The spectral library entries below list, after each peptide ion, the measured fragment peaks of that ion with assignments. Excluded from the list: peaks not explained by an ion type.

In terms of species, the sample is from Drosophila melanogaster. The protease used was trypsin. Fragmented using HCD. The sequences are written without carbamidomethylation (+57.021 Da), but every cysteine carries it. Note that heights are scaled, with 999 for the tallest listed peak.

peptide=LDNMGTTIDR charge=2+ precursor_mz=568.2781
104.05/273[imm M] 112.09/145[imm R-NH3] 175.12/779[y1] 201.12/130[a2] 229.12/309[b2] 343.16/298[b3] 504.28/237[y4] 605.33/131[y5]
662.35/999[y6] 793.39/125[y7] 907.43/386[y8] 1005.44/206[y9-NH3] 1022.46/164[y9]
Confidence in the match: 99%

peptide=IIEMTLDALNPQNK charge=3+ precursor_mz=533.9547
129.10/449[y1-H2O] 130.09/153[y1-NH3] 147.11/207[y1] 199.18/589[a2] 227.18/148[b2] 261.16/241[y2] 330.17/99[internal-TLD] 340.16/134[internal-NPQ]
356.22/209[b3] 372.19/141[y3-NH3] 468.26/93[y4-H2O] 486.27/999[y4] 588.31/218[b5] 600.31/366[y5]
Confidence in the match: 99%

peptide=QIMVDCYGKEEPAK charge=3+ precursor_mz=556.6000
101.07/171[a1] 104.05/398[imm M] 129.10/999[y1-H2O] 130.09/243[y1-NH3] 133.04/105[imm C(cam)] 136.08/507[imm Y] 147.11/556[y1] 200.14/99[y2-H2O]
214.16/237[a2] 218.15/127[y2] 224.14/84[b2-H2O] 242.15/83[b2] 315.20/347[y3] 375.14/71[internal-VDC] 541.25/96[y9(2+)] 569.28/114[b5-H2O]
648.30/179[y11(2+)] 713.83/106[y12(2+)] 758.41/277[y7] 921.48/102[y8]
Confidence in the match: 99%